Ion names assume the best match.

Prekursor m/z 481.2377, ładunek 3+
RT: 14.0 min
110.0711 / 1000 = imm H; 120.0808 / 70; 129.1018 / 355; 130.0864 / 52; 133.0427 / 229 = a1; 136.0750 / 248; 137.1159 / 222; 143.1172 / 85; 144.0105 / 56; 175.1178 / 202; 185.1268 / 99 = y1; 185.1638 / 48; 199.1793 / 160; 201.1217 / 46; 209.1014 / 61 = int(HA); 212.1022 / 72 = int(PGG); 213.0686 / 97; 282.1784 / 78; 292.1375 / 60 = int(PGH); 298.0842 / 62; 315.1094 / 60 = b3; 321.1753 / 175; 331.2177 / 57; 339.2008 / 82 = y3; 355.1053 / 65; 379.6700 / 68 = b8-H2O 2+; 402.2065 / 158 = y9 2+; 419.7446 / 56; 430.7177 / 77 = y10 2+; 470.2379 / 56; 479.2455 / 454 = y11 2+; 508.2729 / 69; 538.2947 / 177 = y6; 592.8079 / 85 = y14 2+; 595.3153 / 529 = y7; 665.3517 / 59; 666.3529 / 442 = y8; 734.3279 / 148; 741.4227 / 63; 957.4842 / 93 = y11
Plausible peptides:
- C(+57.02)PGGLPGHAGGAAPGR(+10.01) - very high, 99%
Calculated monoisotopic mass: 1440.6920 Da
Precursor error: -0.5 ppm
Bonds covered: 10 of 15
Protein: Tumor suppressor ARF (CDKN2A, Q8N726)
Position in protein: 100-115
Organism: Homo sapiens
Observed mass: 1440.691 Da
Stretches of unproven order: C1-P2, G4-L5, G11-A13, P14-G15

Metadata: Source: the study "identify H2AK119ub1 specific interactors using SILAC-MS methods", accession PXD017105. The specimen is from Homo sapiens. Experimental condition: strain: HEK293T; material: nuclear extract pull-down; extract: mononucleosome pull-down, in-gel digest; bait: H2AK119ub1 mononucleosome and unmodified H2A mononucleosome mixed. Proteolytic enzyme: trypsin. Instrument: Q Exactive (fragmentation by HCD).